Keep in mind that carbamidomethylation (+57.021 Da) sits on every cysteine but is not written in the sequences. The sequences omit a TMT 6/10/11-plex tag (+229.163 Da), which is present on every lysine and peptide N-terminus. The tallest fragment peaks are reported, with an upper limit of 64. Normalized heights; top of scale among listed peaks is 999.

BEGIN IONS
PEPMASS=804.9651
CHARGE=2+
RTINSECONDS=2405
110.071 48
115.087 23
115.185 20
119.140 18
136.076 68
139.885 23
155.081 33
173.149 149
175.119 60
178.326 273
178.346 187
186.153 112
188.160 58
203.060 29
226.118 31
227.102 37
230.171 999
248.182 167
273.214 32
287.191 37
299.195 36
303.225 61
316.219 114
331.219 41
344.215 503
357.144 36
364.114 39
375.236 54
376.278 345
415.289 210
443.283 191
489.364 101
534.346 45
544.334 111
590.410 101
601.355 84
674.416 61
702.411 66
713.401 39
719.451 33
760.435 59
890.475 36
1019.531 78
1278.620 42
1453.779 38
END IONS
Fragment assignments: 376.278 [y1], 489.364 [y2], 590.410 [y3], 719.451 [y4], 344.215 [b1], 443.283 [b2], 544.334 [b3], 601.355 [b4], 702.411 [b5], 890.475 [b7], 1019.531 [b8], 316.219 [a1], 415.289 [a2], 230.171 [whole tag]
Leading candidate: NVTGTTSETIK
Confidence: 99%
Mods: only the fixed ones
Error: +1.3 ppm
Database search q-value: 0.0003
Source protein: Titin (TTN, Q8WZ42)
Residues: 30742-30752
Organism: Homo sapiens
Order not fixed by the main ion series: T6-S7

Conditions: The biological source of the sample is Homo sapiens. The study screens proteins in lower extremity arteries from patients with type 2 diabetes and from non-diabetic controls to find therapeutic targets for diabetic vascular complications. Three diabetic and three control artery samples, obtained at amputation, were labelled with a 6-plex TMT and measured together in repeated injections. Conditions of this sample: material: lower extremity artery. The digestion used trypsin. Acquisition details: instrument TripleTOF 5600, fragmentation HCD.